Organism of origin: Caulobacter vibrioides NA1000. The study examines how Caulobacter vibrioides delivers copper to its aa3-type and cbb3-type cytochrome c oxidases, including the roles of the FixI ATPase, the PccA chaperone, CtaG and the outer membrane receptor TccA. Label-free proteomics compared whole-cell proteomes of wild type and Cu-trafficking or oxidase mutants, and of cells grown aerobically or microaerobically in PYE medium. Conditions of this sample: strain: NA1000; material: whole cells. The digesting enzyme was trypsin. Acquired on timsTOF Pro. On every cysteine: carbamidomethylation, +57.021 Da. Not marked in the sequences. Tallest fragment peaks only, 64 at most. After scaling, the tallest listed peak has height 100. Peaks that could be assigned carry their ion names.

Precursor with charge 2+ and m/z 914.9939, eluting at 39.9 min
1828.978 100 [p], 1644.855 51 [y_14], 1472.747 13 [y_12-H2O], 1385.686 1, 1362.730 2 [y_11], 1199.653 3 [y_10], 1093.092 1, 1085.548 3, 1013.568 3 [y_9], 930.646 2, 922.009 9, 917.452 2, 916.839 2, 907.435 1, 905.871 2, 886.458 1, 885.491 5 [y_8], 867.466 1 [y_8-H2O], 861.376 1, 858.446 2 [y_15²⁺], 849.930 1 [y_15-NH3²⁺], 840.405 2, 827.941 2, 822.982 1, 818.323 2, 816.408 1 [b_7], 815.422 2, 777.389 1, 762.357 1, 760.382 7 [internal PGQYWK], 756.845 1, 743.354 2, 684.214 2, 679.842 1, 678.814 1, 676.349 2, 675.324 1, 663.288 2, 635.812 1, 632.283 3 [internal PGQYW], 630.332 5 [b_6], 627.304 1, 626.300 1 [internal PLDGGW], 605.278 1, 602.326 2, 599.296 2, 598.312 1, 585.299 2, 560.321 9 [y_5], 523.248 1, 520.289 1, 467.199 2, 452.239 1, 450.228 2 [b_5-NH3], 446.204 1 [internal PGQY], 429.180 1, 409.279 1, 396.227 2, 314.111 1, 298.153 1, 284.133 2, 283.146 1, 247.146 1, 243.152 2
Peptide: LAPGQYWKPLDGGWIK [0.90]
Calculated monoisotopic mass: 1827.9672 Da; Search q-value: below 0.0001; From protein: DUF1318 domain-containing protein (CCNA_03667, A0A0H3CDZ2); Protein's organism: Caulobacter vibrioides; Neutral mass: 1827.973 Da; Order not fixed by the main ion series: P3-Q5, P9-D11, G12-K16